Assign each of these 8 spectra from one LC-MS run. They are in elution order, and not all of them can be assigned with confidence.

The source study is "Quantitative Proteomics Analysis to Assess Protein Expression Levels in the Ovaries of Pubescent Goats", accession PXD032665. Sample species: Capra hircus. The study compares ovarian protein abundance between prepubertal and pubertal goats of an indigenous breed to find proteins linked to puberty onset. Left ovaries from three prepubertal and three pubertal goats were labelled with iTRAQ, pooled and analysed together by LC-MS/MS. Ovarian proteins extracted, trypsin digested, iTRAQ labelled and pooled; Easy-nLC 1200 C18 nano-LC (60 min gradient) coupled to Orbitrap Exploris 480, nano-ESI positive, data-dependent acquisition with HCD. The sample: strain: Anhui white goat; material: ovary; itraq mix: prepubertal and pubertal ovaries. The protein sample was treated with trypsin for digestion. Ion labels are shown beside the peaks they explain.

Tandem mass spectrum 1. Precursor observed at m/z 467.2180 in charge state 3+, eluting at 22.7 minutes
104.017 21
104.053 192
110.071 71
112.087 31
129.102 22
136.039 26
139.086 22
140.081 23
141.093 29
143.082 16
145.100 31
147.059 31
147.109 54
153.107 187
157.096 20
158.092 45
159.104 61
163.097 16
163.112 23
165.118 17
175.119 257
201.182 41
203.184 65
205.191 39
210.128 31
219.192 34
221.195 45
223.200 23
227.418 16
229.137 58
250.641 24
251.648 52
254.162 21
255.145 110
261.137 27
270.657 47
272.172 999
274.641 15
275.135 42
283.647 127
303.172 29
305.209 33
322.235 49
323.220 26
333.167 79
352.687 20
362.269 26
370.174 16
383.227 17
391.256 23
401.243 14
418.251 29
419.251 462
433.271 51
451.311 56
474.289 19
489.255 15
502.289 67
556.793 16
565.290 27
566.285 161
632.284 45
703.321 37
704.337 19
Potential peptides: no confident match
Precursor neutral mass: 1398.632 Da

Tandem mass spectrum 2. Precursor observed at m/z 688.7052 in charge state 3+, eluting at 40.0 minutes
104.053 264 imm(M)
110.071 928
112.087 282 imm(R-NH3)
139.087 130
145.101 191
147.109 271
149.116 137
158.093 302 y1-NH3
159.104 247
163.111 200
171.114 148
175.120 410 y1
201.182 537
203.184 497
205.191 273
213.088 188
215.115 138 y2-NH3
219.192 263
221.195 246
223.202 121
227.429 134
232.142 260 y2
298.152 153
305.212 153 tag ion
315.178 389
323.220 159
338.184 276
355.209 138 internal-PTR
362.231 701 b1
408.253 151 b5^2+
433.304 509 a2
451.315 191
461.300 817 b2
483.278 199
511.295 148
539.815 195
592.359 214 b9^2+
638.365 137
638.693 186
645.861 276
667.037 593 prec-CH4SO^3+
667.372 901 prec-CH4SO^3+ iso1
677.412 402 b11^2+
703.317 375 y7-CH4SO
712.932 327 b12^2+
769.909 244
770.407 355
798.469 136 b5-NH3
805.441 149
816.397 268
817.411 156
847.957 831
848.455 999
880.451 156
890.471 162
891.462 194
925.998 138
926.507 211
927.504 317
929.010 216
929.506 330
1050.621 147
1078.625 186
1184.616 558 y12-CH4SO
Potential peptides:
1) [iTRAQ8plex]-GVPTRPATVLGAM[Oxidation]EMGR at M+1 - moderate, 75%
2) [iTRAQ8plex]-GVPTRPATVLGAMEM[Oxidation]GR at M+1 - very low, 25%
The site of the modification is ambiguous.
Precursor neutral mass: 2063.094 Da (M+1 peak)

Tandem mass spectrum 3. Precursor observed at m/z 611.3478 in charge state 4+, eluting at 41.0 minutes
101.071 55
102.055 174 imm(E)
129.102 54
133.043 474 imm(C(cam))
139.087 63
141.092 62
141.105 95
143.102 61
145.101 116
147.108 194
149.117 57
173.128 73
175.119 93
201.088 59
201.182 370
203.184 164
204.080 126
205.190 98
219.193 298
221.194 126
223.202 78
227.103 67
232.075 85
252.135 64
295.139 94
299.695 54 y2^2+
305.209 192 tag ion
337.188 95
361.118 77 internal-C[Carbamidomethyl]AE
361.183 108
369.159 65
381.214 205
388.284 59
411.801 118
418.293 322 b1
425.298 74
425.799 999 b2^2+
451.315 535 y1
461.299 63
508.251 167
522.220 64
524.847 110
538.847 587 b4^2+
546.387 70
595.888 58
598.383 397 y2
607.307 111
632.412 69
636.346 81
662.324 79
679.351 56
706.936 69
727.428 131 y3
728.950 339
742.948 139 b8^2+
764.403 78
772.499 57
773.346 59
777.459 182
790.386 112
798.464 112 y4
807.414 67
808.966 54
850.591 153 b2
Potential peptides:
1) [iTRAQ8plex]-LK[iTRAQ8plex]PEPDT[Dehydrated]LC[Carbamidomethyl]AEFK[iTRAQ8plex] - low, 55%
2) [iTRAQ8plex]-LK[iTRAQ8plex]PEPD[Dehydrated]TLC[Carbamidomethyl]AEFK[iTRAQ8plex] - very low, 30%
The site of the modification is ambiguous.
Precursor neutral mass: 2441.362 Da

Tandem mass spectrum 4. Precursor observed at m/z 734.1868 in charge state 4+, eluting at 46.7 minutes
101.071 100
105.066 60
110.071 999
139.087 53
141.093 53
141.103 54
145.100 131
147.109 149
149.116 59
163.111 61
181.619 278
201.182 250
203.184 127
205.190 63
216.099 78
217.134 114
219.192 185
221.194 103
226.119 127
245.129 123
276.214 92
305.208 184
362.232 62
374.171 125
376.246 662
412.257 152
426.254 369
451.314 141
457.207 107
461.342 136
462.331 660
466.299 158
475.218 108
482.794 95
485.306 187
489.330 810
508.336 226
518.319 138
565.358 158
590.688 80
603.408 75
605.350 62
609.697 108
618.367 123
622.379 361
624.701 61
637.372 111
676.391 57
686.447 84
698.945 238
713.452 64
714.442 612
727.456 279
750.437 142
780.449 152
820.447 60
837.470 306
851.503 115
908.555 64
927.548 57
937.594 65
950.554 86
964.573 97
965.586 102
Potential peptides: unassigned
Precursor neutral mass: 2932.718 Da

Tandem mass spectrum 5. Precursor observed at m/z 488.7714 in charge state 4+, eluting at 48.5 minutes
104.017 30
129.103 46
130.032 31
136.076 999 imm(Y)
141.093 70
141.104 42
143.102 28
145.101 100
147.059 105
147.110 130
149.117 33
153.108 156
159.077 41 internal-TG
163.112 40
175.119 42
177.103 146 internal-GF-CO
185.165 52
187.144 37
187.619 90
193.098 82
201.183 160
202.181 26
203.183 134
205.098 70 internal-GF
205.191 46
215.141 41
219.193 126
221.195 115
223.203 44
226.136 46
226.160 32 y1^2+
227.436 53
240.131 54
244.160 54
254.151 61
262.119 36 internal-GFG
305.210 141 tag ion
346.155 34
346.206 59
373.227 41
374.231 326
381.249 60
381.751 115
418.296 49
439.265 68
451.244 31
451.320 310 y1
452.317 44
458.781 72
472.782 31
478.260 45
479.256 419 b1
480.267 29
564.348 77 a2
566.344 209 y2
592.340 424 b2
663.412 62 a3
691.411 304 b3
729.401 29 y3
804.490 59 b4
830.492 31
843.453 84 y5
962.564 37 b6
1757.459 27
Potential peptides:
1) [iTRAQ8plex]-C[Propionamide]LVLTGFGGYDK[iTRAQ8plex] - high, 90%
Backbone bonds with an ion: 9 of 11 | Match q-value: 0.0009 | Precursor neutral mass: 1951.056 Da

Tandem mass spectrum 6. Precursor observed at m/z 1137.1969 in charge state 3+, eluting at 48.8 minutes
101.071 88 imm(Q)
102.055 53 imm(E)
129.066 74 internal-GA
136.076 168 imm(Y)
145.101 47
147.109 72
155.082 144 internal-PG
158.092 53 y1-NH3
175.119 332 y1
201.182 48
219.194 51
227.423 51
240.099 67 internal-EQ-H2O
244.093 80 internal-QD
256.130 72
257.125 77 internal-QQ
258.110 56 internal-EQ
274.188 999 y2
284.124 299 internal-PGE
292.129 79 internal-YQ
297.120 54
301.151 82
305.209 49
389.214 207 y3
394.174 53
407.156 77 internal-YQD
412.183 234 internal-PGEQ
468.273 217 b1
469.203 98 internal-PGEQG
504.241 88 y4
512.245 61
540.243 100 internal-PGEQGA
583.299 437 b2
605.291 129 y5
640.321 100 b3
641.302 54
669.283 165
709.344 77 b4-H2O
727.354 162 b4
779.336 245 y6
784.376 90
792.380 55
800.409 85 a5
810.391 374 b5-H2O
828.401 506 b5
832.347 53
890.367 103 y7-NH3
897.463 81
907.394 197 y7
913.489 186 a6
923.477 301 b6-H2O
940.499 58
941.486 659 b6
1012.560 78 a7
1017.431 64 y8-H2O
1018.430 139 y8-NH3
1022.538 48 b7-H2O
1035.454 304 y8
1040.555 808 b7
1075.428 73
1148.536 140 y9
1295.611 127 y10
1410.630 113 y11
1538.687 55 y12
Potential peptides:
1) [iTRAQ8plex]-YDGSTIVPGEQGAEYQDFIQQC[Propionamide]TDDVR - high, 90%
Backbone bonds with an ion: 19 of 26 | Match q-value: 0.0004 | Precursor neutral mass: 3408.569 Da

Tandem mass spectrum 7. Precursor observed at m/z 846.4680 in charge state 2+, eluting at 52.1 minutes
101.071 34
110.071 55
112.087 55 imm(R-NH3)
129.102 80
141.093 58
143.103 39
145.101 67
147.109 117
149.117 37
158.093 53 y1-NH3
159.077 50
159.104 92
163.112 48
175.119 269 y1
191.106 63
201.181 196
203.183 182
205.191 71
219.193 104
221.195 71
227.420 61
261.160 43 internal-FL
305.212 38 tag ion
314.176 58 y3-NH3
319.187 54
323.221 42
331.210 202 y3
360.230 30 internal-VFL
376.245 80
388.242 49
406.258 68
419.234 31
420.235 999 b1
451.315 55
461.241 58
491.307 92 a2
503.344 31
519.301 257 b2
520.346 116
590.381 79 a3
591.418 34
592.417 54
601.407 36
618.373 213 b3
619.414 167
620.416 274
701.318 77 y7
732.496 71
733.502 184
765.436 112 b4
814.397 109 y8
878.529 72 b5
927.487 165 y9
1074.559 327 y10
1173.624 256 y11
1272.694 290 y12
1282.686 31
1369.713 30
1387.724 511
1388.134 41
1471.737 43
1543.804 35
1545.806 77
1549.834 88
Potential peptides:
1) [iTRAQ8plex]-DVVFLIDGS[Dehydrated]EGVR - low, 40%
2) [iTRAQ8plex]-DVVFLID[Dehydrated]GSEGVR - very low, 30%
3) [iTRAQ8plex]-DVVFLIDGSE[Dehydrated]GVR - very low, 15%
The site of the modification is ambiguous.
Precursor neutral mass: 1690.921 Da

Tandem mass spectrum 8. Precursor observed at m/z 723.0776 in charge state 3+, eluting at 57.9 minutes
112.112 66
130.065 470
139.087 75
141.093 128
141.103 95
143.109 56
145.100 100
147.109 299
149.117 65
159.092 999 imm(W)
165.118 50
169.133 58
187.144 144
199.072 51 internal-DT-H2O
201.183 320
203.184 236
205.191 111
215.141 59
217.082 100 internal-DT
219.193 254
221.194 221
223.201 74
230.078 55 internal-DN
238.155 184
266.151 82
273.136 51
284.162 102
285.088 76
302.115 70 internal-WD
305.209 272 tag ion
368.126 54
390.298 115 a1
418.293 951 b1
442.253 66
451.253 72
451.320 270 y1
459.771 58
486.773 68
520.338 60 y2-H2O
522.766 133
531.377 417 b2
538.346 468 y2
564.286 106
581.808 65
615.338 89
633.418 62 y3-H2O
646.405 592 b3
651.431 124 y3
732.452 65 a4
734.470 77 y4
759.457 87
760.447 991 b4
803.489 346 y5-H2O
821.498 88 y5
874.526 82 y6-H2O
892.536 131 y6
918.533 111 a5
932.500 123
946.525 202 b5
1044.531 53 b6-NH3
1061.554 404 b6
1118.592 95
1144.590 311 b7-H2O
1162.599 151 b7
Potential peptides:
1) [iTRAQ8plex]-LLDNWDTLAST[Dehydrated]LSK[iTRAQ8plex] - moderate, 80%
2) [iTRAQ8plex]-LLDNWDTLAS[Dehydrated]TLSK[iTRAQ8plex] - very low, 10%
The site of the modification is ambiguous.
Precursor neutral mass: 2166.211 Da